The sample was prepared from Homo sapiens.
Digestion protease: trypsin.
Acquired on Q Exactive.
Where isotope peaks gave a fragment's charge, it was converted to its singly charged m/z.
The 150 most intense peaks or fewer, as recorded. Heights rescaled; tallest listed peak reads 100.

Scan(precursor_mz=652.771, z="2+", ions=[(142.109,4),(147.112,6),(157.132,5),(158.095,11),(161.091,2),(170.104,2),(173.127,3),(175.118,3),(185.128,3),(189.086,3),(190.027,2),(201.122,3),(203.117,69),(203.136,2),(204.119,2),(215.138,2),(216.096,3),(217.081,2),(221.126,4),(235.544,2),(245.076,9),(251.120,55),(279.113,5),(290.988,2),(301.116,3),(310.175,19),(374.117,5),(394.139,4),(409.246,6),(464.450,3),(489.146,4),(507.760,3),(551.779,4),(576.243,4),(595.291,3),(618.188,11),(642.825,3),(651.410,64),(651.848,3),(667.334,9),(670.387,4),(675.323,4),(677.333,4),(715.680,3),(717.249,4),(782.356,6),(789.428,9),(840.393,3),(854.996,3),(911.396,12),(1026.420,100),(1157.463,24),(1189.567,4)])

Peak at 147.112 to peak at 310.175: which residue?
The spacing of 163.063 matches tyrosine (Y), whose residue mass is 163.063.

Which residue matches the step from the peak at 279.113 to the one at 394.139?
Between the peaks lies a gap of 115.026, matching aspartate (D), for which the residue mass is 115.027.

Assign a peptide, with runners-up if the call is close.
1. FMDEDEEVYK (confidence 0.99)

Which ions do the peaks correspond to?
147.112 → y1
217.081 → internal-DE-CO
245.076 → internal-DE
251.120 → a2
279.113 → b2
310.175 → y2
374.117 → internal-EDE
394.139 → b3
409.246 → y3
489.146 → internal-DEDE
667.334 → y5
782.356 → y6
911.396 → y7
1026.420 → y8
1157.463 → y9

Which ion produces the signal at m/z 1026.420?
For m/z 1026.420, the assignment is y8: the last 8 residues (DEDEEVYK), charge 1+.